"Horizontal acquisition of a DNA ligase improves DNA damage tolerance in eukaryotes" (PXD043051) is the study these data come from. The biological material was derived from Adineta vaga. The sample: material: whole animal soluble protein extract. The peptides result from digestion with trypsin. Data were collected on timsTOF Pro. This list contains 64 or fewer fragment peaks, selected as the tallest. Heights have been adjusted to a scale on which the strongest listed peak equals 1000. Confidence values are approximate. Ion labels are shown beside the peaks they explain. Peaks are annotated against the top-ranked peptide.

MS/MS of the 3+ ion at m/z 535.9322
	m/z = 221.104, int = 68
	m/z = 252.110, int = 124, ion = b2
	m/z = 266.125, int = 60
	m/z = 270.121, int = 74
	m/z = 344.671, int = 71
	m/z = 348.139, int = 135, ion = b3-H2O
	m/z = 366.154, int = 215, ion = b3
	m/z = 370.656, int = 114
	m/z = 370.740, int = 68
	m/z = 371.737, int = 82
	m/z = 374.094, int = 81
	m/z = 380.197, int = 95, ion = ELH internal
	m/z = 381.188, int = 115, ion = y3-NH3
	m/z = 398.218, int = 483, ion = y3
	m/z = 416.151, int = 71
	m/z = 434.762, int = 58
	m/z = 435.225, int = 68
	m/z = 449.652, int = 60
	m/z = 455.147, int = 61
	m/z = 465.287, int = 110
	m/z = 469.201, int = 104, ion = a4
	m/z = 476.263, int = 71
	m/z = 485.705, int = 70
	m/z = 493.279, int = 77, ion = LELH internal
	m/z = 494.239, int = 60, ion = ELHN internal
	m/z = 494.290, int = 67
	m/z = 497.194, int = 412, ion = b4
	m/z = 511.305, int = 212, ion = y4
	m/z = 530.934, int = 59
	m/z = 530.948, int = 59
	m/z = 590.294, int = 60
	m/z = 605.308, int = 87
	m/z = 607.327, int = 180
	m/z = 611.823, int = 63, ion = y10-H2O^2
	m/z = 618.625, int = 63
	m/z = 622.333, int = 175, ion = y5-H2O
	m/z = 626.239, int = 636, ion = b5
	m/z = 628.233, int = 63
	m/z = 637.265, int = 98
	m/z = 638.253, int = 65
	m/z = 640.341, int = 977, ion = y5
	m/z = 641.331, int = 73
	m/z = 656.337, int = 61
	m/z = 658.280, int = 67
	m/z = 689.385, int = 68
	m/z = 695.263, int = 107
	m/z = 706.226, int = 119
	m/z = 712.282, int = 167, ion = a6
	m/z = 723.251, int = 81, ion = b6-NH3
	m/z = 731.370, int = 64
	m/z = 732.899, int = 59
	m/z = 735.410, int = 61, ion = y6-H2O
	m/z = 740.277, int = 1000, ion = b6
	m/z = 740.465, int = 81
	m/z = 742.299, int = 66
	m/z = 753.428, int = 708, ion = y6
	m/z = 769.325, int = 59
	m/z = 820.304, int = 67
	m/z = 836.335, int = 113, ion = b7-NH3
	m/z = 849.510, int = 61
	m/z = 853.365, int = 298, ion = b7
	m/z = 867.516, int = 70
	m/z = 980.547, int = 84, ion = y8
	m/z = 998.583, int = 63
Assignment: HNNMENLLELHNK (0.99)
Mods: none
Monoisotopic mass: 1604.7729 Da
Bonds covered: 9 of 12
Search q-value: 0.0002
Observed mass: 1604.775 Da
Order not shown by the fragments: H1-N2, H11-K13